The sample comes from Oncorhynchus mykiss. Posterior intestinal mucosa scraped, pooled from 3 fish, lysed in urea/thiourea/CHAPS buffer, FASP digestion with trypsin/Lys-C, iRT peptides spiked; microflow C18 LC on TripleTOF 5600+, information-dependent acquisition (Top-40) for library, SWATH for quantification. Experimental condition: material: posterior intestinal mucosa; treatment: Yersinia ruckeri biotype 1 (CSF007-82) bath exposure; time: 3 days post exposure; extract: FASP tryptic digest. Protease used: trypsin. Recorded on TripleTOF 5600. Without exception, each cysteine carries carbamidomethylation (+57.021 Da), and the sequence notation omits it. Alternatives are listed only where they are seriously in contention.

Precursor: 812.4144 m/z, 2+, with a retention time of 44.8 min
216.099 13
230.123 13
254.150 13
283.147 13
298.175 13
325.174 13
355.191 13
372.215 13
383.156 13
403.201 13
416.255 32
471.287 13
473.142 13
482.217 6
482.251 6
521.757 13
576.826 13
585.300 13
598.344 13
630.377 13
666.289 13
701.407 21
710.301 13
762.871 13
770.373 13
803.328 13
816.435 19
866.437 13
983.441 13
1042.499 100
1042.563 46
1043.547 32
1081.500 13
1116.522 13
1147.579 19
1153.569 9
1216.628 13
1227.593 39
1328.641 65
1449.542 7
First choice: VPVTGQPEDIGDQIR [90%]
Modifications: none; Elemental formula: C69H114N20O25; Explained intensity: 41%; Backbone bonds with an ion: 6 of 14; Measured neutral mass: 1622.814 Da
Matched peaks: int. PVT = 298.18; y3 = 416.26; y9(2+) = 521.76; y6 = 701.41; y7 = 816.44; y9 = 1042.50; y10-NH3 = 1153.57; y11 = 1227.59; y12 = 1328.64